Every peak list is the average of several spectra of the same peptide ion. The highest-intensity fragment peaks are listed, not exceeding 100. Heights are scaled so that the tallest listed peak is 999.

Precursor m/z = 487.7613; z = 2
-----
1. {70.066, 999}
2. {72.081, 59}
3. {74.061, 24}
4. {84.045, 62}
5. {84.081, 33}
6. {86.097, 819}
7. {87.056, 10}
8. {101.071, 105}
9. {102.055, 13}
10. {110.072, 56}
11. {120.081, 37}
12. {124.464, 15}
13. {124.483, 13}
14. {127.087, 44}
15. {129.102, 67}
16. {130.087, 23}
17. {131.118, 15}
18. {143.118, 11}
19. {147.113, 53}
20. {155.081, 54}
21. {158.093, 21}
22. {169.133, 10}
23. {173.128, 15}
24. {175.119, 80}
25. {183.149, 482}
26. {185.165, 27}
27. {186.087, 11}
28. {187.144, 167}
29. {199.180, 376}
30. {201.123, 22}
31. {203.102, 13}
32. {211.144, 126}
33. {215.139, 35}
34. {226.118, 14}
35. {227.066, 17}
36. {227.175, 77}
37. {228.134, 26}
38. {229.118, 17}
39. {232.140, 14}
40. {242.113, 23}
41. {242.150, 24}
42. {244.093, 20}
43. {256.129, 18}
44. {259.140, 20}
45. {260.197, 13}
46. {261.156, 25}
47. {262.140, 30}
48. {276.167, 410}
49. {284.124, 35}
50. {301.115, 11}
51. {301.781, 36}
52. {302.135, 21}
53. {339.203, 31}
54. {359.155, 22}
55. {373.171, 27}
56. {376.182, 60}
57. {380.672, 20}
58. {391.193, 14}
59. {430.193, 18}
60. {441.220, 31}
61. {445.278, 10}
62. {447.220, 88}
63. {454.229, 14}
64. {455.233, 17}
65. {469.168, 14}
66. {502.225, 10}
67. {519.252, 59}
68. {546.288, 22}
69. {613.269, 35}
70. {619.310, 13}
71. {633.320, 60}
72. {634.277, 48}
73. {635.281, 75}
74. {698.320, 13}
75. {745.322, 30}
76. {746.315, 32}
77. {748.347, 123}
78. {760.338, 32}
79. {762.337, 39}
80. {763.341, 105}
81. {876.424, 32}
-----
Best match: LLDSVANDK
P(correct): 99%
Modifications: none
Molecular formula: C41H71N11O16
Monoisotopic mass: 973.5080 Da
Matched intensity: 35%
Bonds covered: 7 of 8
Order not shown by the fragments: none
Ions assigned: 147.113 y(1)+, 262.140 y(2)+, 376.182 y(3)+, 447.220 y(4)+, 546.288 y(5)+, 633.320 y(6)+, 748.347 y(7)+, 227.175 b(2)+, 129.102 y(1)-H2O+, 130.087 y(1)-NH3+, 359.155 y(3)-NH3+, 430.193 y(4)-NH3+, 199.180 a(2)+, 284.124 internal DSV-H2O, 301.115 internal AND, 302.135 internal DSV, 373.171 internal DSVA, 72.081 immonium V, 84.081 immonium K-NH3, 86.097 immonium L/I, 87.056 immonium N

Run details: This sample is of Escherichia coli origin. Fragment ions were generated by HCD.